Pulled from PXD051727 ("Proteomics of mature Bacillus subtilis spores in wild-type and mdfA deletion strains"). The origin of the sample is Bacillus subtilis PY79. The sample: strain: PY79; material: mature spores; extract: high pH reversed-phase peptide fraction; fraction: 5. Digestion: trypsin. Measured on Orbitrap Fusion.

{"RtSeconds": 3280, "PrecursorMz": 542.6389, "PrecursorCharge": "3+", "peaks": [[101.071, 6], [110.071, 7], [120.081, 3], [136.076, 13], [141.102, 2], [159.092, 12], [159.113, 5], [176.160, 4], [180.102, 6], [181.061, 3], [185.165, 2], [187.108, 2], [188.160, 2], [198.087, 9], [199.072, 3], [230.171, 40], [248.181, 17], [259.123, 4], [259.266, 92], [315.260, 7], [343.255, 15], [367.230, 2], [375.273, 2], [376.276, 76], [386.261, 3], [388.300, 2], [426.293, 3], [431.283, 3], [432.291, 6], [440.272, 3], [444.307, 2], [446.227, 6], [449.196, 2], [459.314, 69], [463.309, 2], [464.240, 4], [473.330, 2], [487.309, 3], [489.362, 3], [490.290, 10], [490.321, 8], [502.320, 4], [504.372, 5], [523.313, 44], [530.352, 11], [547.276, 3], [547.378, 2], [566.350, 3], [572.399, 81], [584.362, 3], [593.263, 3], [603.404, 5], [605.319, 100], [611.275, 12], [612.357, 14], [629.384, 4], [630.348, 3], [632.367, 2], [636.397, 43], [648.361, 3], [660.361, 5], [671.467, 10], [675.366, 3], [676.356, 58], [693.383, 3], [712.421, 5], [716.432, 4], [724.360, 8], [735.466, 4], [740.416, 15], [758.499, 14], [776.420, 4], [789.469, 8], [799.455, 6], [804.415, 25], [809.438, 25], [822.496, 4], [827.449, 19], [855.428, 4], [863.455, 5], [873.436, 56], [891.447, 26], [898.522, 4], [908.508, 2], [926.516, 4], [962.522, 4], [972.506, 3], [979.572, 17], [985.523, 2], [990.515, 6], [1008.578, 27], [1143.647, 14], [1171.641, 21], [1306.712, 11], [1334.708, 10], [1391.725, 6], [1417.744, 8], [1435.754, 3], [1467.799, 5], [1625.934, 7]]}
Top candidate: [TMT6plex]-IM[Oxidation]DAQSVLM[Oxidation]K[TMT6plex] (99%)
Modifications: a TMT 6/10/11-plex tag on the N-terminus, oxidation on M2, oxidation on M9 and a TMT 6/10/11-plex tag on K10 | Precursor mass error: +0.9 ppm | Backbone bonds with an ion: 9 of 9 | Order not shown by the fragments: none
Fragment matches: 101.071: Imm-Q; 230.171: intact tag; 315.260: a1; 343.255: b1; 376.276: y1; 426.293: b2-CH4SO; 459.314: y2-CH4SO; 490.290: b2; 523.313: y2; 572.399: y3-CH4SO; 605.319: b3; 612.357: b4-CH4SO; 636.397: y3; 648.361: a4; 671.467: y4-CH4SO; 676.356: b4; 735.466: y4; 740.416: b5-CH4SO; 758.499: y5-CH4SO; 776.420: a5; 804.415: b5; 822.496: y5; 827.449: b6-CH4SO; 863.455: a6; 873.436: b6-H2O; 891.447: b6; 926.516: b7-CH4SO; 962.522: a7; 972.506: b7-H2O; 990.515: b7